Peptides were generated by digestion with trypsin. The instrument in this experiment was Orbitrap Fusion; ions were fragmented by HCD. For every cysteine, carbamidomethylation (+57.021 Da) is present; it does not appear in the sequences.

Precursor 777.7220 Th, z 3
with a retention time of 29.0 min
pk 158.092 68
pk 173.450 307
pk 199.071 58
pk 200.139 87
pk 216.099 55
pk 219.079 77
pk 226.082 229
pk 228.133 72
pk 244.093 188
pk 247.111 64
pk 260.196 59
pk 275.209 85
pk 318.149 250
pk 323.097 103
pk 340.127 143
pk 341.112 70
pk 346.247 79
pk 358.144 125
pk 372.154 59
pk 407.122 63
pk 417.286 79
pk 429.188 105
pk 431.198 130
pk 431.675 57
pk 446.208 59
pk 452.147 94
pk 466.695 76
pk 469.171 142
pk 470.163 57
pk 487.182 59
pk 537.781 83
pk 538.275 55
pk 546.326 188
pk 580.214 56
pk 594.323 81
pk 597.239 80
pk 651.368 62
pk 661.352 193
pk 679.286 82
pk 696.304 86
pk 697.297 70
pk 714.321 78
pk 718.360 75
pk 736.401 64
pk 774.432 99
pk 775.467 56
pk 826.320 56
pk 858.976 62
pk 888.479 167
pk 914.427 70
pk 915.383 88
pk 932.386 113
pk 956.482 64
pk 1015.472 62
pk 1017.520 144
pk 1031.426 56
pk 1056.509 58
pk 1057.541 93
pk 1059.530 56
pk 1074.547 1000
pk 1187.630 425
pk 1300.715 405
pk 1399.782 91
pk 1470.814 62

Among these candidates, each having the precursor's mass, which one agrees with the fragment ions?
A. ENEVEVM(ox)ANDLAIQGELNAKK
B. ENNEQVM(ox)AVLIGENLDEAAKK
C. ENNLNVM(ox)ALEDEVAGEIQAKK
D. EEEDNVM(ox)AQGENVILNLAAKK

B, ENNEQVM(ox)AVLIGENLDEAAKK.

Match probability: 99%
Peak annotations:
ion	m/z
y10+	1074.547
y11+	1187.630
y12+	1300.715
internal-VM(ox)A	318.149
b2-H2O+	226.082
y6+	661.352
b2+	244.093
y5+	546.326
y8+	888.479
y9+	1017.520
b3-H2O+	340.127
b4-H2O+	469.171
b8+	932.386
y7+	774.432
y13+	1399.782
internal-AK	200.139
b6-H2O+	696.304
y2+	275.209
y10++	537.781
y11++	594.323
y3+	346.247
y4+	417.286
internal-M(ox)A	219.079
internal-QV	228.133
b3-NH3+	341.112
internal-VM(ox)	247.111
y14+	1470.814
y16++	858.976
b4+	487.182
internal-QVM(ox)A	446.208
internal-NEQ	372.154
a2+	216.099